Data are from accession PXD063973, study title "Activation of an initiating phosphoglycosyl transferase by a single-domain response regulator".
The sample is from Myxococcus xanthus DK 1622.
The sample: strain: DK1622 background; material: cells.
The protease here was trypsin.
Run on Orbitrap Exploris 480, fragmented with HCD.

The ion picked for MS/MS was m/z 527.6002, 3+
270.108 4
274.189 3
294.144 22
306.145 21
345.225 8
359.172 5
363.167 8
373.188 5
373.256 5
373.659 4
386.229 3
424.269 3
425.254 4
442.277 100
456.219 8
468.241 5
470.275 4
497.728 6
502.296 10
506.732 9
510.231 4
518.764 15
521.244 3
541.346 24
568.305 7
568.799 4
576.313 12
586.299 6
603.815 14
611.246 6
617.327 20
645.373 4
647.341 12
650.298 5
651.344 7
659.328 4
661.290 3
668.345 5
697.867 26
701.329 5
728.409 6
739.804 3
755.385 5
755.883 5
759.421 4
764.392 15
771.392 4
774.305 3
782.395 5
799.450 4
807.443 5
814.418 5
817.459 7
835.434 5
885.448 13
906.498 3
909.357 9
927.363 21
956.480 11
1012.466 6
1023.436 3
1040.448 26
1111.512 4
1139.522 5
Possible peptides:
* ADTSEISNSLVPLGR with a sodium ion in place of a proton (+21.982 Da) (unlocalised), 90%
From protein: TPR domain protein (MXAN_2435, Q1D9L8) | Protein's organism: Myxococcus xanthus | Measured neutral mass: 1579.779 Da
Peak identities: 270.108 [b3-H2O] | 345.225 [y3] | 424.269 [y4-H2O] | 425.254 [y4-NH3] | 442.277 [y4] | 541.346 [y5] | 647.341 [y12++] | 697.867 [y13++] | 755.385 [y14++] | 755.883 [y14++ isotope] | 909.357 [b9-H2O] | 927.363 [b9] | 1023.436 [b10-NH3] | 1040.448 [b10] | 1139.522 [b11]